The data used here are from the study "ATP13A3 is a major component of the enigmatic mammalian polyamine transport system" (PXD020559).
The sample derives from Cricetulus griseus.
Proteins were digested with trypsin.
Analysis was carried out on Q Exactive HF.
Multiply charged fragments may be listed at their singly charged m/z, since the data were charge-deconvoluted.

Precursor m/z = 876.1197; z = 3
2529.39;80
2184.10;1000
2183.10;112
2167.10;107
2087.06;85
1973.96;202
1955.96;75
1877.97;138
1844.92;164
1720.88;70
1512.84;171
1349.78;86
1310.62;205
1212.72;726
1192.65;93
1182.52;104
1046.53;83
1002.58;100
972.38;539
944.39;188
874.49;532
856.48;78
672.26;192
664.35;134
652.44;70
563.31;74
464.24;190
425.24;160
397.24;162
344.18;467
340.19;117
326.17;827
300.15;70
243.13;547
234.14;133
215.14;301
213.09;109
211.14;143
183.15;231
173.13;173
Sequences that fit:
* LETVPLEC(+57.02)GDYHPLKPITVTESK: 99%
Formula: C117H188N28O38S
Share of listed intensity explained: 75%
Cleavages seen: 15 of 22
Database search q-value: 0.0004
Interpreted peaks:
2529.39;80 n/a
2184.10;1000 y19
2183.10;112 n/a
2167.10;107 n/a
2087.06;85 y18
1973.96;202 y17
1955.96;75 y17-18
1877.97;138 n/a
1844.92;164 y16
1720.88;70 n/a
1512.84;171 y13
1349.78;86 y12
1310.62;205 n/a
1212.72;726 y11
1192.65;93 n/a
1182.52;104 n/a
1046.53;83 n/a
1002.58;100 y9
972.38;539 n/a
944.39;188 n/a
874.49;532 y8
856.48;78 y8-18
672.26;192 internal PLEC(+57.02)GD
664.35;134 y6
652.44;70 n/a
563.31;74 y5
464.24;190 y4
425.24;160 b4-18
397.24;162 n/a
344.18;467 b3
340.19;117 internal PLE
326.17;827 b3-18
300.15;70 n/a
243.13;547 b2
234.14;133 y2
215.14;301 a2
213.09;109 n/a
211.14;143 internal PL
183.15;231 internal PL-28
173.13;173 n/a